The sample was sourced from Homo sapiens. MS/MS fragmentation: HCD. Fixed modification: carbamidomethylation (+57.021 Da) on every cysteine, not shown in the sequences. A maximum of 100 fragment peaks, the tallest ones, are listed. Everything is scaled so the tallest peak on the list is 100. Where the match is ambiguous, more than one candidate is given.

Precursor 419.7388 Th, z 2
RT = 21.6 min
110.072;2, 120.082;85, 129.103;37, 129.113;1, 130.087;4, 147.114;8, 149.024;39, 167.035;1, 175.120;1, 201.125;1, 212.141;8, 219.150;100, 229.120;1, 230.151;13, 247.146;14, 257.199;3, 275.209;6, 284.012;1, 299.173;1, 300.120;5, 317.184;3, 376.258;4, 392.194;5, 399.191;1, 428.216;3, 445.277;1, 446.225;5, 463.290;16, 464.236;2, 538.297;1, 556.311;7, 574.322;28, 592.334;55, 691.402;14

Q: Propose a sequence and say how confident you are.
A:
1. FVESTKK | secure

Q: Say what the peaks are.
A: imm. F at 120.082, y1-H2O at 129.103, y1-NH3 at 130.087, y1 at 147.114, VE-CO internal at 201.125, TK-H2O internal at 212.141, a2 at 219.150, VE internal at 229.120, TK internal at 230.151, b2 at 247.146, y2-H2O at 257.199, y2 at 275.209, STK-H2O internal at 299.173, STK internal at 317.184, y3 at 376.258, y4-H2O at 445.277, ESTK internal at 446.225, y4 at 463.290, y5-H2O at 574.322, y5 at 592.334, y6 at 691.402

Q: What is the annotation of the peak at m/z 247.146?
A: The ion b2 gives the peak at m/z 247.146; it corresponds to the first 2 residues (FV), charge 1+.